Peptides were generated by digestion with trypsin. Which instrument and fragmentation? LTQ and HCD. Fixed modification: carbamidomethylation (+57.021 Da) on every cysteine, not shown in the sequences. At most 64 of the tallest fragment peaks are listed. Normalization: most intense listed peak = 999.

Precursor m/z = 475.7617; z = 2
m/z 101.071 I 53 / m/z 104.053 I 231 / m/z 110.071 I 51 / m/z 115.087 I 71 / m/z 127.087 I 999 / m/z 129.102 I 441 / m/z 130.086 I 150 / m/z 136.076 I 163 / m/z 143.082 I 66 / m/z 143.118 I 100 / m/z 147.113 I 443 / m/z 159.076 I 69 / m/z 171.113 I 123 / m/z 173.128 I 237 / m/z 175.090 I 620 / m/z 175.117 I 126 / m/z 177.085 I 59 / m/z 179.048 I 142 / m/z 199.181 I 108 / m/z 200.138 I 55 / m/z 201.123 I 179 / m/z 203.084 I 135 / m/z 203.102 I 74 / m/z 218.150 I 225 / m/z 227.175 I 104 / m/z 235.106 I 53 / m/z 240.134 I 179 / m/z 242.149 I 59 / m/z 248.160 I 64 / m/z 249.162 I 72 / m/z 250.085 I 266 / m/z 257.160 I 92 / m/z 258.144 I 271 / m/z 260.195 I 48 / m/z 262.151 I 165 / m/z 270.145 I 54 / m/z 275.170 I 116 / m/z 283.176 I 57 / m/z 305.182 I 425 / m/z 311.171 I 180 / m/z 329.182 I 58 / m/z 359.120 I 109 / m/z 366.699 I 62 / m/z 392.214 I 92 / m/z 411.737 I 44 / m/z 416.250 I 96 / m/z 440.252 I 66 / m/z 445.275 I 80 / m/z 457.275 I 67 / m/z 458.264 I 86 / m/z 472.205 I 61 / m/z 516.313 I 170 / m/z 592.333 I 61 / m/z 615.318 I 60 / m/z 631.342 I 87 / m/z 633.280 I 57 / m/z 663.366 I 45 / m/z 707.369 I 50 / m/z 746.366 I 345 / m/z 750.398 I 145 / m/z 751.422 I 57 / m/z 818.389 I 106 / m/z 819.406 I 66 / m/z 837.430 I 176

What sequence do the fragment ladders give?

The 2+ precursor ion, m/z 475.7617, has neutral mass 949.509 Da.

Beginning at water plus a proton (19.018), read the y ions from the C-terminus:
y1 147.113: +128.095 = K
y3 305.182: +158.069 = maybe A + S, or G + T; order not shown
y4 392.214: +87.032 = S
y6 592.333: +200.119 = maybe L/I + S, or T + V; order not shown
y7 663.366: +71.033 = A
y8 750.398: +87.032 = S
y9 837.430: +87.032 = S
Mass difference, last y ion to MH+: 113.09 = L/I

Combined: LSSA{200.119}S{158.069}K. These steps give only the mass of each gap. L = Leu or Ile.

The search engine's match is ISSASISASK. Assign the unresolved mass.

SI accounts for the 200.119 gap (calc. 200.116).
AS accounts for the 158.069 gap (calc. 158.069).
Its calculated mass is 949.508 Da, and the precursor gives 949.509.

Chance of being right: 98%
Annotated peaks:
147.113,y1
129.102,y1-H2O
305.182,y3
173.128,a2
201.123,b2
837.430,y9
130.086,y1-NH3
750.398,y8
392.214,y4
366.699,y8-H2O 2+
592.333,y6
270.145,b3-H2O
663.366,y7